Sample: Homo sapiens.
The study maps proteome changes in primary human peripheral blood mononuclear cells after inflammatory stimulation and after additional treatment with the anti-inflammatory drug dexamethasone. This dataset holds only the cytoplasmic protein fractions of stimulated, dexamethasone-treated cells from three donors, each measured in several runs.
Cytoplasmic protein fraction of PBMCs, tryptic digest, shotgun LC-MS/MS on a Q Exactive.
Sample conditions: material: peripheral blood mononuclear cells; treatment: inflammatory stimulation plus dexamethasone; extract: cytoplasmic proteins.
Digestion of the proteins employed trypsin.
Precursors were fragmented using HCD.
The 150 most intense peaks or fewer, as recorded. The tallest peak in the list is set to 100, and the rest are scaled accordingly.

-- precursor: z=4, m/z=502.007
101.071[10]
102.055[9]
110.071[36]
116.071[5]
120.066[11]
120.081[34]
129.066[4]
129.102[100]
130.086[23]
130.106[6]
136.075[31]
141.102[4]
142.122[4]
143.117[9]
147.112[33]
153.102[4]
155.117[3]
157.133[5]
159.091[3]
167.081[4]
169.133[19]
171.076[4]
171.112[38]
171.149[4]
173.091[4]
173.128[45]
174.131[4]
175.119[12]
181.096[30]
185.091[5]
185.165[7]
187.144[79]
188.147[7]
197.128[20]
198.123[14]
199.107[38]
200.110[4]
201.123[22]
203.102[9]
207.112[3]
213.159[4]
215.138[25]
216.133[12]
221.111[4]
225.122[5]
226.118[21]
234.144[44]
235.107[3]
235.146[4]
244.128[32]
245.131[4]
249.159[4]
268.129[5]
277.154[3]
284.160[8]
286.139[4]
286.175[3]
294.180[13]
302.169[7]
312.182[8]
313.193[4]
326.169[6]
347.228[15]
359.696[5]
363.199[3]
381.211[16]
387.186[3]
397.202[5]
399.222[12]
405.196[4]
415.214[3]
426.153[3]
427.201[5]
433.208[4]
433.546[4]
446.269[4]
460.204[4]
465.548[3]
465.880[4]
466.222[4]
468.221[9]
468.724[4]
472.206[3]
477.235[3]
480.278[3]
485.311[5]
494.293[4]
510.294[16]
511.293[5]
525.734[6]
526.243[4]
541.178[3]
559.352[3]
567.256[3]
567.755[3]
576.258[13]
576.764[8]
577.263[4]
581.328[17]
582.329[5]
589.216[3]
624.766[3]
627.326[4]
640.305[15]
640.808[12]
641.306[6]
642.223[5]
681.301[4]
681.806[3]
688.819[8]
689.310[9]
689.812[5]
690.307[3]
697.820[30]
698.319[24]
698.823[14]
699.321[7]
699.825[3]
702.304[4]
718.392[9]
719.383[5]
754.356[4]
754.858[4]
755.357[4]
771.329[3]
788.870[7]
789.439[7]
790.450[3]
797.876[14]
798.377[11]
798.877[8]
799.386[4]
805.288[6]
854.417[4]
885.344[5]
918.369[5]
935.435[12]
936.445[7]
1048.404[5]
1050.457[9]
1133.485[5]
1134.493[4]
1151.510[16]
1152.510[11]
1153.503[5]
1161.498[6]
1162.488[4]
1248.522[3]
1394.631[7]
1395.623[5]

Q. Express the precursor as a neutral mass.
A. 2003.999 Da, from (m/z − 1.00728) × 4.

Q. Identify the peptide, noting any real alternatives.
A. VPTISIN(deam)KTDGC(cam)HAYLSK
Probability: 99%

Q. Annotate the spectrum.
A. 110.071 -> imm(H), 129.102 -> y1-H2O, 130.086 -> y1-NH3, 130.106 -> y1-H2O iso1, 136.075 -> imm(Y), 147.112 -> y1, 169.133 -> a2, 197.128 -> b2, 216.133 -> y2-H2O, 234.144 -> y2, 235.146 -> y2 iso1, 284.160 -> TIS-H2O internal, 302.169 -> TIS internal, 347.228 -> y3, 359.696 -> y6^2, 399.222 -> PTIS internal, 426.153 -> GC(cam)HA internal, 427.201 -> y11^3, 460.204 -> N(deam)KTD internal, 465.548 -> y12^3, 465.880 -> y12^3 iso1, 468.221 -> y8^2, 468.724 -> y8^2 iso1, 477.235 -> y17^4, 480.278 -> b5-H2O, 510.294 -> y4, 511.293 -> y4 iso1, 525.734 -> y9^2, 567.256 -> y10-H2O^2, 567.755 -> y10-H2O^2 iso1, 576.258 -> y10^2, 576.764 -> y10^2 iso1, 577.263 -> y10^2 iso2, 581.328 -> y5, 582.329 -> y5 iso1, 640.305 -> y11^2, 640.808 -> y11^2 iso1, 641.306 -> y11^2 iso2, 688.819 -> y12-H2O^2, 689.310 -> y12-NH3^2, 689.812 -> y12-NH3^2 iso1, 697.820 -> y12^2, 698.319 -> y12^2 iso1, 698.823 -> y12^2 iso2, 699.321 -> y12^2 iso3, 718.392 -> y6, 754.356 -> y13^2, 754.858 -> y13^2 iso1, 755.357 -> y13^2 iso2, 788.870 -> y14-H2O^2, 797.876 -> y14^2, 798.377 -> y14^2 iso1, 798.877 -> y14^2 iso2, 799.386 -> y14^2 iso3, 854.417 -> y15^2, 935.435 -> y8, 936.445 -> y8 iso1, 1050.457 -> y9, 1151.510 -> y10, 1152.510 -> y10 iso1, 1153.503 -> y10 iso2, 1394.631 -> y12, 1395.623 -> y12 iso1